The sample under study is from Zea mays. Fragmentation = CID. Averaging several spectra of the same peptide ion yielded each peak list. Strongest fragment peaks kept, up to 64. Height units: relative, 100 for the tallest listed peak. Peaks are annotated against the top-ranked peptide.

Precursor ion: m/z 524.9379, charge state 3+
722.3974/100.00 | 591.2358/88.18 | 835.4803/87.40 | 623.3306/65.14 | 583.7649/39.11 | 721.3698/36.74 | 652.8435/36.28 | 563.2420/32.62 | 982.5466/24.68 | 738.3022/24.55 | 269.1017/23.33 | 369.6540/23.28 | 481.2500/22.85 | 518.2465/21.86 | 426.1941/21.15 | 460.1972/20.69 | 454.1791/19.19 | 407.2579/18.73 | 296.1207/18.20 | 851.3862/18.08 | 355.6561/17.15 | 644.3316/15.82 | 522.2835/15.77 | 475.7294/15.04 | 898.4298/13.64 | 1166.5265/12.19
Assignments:
407.2579,y3 +FLK
522.2835,y4 +D
623.3306,y5 +T
722.3974,y6 +V
835.4803,y7 +L
982.5466,y8 +F
652.8435,y11 2+ +ANH
721.3698,y12 2+ +H
481.2500,y12 3+
269.1017,b2 +MH
454.1791,b4 +AN
591.2358,b5 +H
296.1207,b5 2+
738.3022,b6 +F
369.6540,b6 2+
851.3862,b7 +L
426.1941,b7 2+
475.7294,b8 2+ +V
1166.5265,b10 +TD
583.7649,b10 2+
644.3316,y11-NH3 2+
563.2420,a5
460.1972,internal-HANH
Rank 1: MHANHFLVTDFLK
Posterior probability: 0.99
Elemental formula: C73H109N19O18S